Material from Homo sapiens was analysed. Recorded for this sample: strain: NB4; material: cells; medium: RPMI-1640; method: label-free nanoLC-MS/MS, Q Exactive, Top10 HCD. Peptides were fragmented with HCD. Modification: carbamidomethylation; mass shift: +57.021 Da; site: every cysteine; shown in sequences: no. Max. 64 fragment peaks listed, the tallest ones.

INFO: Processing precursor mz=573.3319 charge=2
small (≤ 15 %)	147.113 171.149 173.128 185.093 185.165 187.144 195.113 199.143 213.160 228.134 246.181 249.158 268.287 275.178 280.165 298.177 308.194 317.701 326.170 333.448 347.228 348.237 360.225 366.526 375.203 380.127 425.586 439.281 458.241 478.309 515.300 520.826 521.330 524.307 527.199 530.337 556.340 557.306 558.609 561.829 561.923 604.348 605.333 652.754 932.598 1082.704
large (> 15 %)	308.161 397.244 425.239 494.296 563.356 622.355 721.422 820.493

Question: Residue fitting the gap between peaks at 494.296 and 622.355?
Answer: Delta = 128.059; match: glutamine (Q) (residue mass 128.059).

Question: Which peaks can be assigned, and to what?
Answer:
721.422	y6+
622.355	y5+
397.244	a4+
425.239	b4+
820.493	y7+
308.161	b3-H2O+
494.296	y4+
605.333	y5-NH3+
326.170	b3+
246.181	y2+
185.165	int(LV-CO)
347.228	y3+
147.113	y1+
604.348	y5-H2O+
228.134	int(VQ)
171.149	int(VV-CO)
298.177	a3+
524.307	b5+
375.203	int(VQF)
199.143	int(VV)
213.160	int(LV)
185.093	a2+

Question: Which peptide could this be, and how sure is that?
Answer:
1. (pyro)-QTLVVQFTVK	secure